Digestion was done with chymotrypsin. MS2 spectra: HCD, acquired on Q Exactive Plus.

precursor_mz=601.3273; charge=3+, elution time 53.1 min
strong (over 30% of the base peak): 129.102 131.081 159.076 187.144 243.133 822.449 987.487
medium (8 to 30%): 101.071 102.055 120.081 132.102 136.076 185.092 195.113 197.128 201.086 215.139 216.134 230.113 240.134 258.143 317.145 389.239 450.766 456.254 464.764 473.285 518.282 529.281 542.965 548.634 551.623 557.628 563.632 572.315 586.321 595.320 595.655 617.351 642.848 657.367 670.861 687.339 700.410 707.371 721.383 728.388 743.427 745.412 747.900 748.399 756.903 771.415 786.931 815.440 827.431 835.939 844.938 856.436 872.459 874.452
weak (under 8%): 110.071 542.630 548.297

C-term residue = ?
L/I = leucine or isoleucine.

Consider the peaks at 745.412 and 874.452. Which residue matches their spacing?
Measured gap 129.040 versus residue mass 129.043: a match to glutamate (E).

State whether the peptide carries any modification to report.
No modification to report.

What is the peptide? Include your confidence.
SAASKQNKLEQVEKEL
Conf.: 0.99

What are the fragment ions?
Q immonium (101.071); E immonium (102.055); a_2 (131.081); y_1 (132.102); b_2 (159.076); SK internal (216.134); b_3 (230.113); EK-H2O internal (240.134); y_2-H2O (243.133); EK internal (258.143); b_4 (317.145); y_3 (389.239); b_9-NH3^2+ (456.254); b_9^2+ (464.764); y_4 (518.282); b_10^2+ (529.281); y_14^3+ (548.634); y_15^3+ (572.315); p-H2O^3+ (595.320); p-NH3^3+ (595.655); y_5 (617.351); b_12^2+ (642.848); y_11-NH3^2+ (670.861); b_7 (687.339); b_13^2+ (707.371); y_6-NH3 (728.388); y_6 (745.412); b_14^2+ (771.415); y_13^2+ (786.931); b_8 (815.440); y_14^2+ (822.449); b_15-NH3^2+ (827.431); b_15^2+ (835.939); y_7-H2O (856.436); y_7 (874.452)